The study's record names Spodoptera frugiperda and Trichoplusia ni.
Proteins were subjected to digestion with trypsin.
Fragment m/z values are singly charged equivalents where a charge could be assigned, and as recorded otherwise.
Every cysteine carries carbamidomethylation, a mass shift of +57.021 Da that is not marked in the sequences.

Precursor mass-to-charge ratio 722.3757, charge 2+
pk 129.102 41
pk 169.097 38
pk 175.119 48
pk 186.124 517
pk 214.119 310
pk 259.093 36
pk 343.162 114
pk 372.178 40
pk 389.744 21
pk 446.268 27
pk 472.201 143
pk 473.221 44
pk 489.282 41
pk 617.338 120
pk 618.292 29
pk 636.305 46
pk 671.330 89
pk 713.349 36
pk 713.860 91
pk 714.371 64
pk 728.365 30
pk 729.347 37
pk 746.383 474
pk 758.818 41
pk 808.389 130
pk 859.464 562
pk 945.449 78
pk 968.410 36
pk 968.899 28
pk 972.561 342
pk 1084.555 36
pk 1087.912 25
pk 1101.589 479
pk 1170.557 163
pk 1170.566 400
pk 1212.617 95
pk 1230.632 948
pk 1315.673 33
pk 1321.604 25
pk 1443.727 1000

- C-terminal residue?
  K, lysine.

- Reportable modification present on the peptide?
  No, nothing to report.

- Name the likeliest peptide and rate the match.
  #1 NVEELIEQGREK | confident

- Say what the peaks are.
  489.282 (y4) | 617.338 (y5) | 746.383 (y6) | 859.464 (y7) | 972.561 (y8) | 1101.589 (y9) | 1230.632 (y10) | 214.119 (b2) | 343.162 (b3) | 472.201 (b4) | 129.102 (y1-H2O) | 728.365 (y6-H2O) | 729.347 (y6-NH3) | 1084.555 (y9-NH3) | 1212.617 (y10-H2O) | 186.124 (a2) | 713.860 (parent-NH3++) | 259.093 (EE internal) | 372.178 (EEL internal)

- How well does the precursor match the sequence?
  m/z (calc) = 722.3755; error = +0.2 ppm.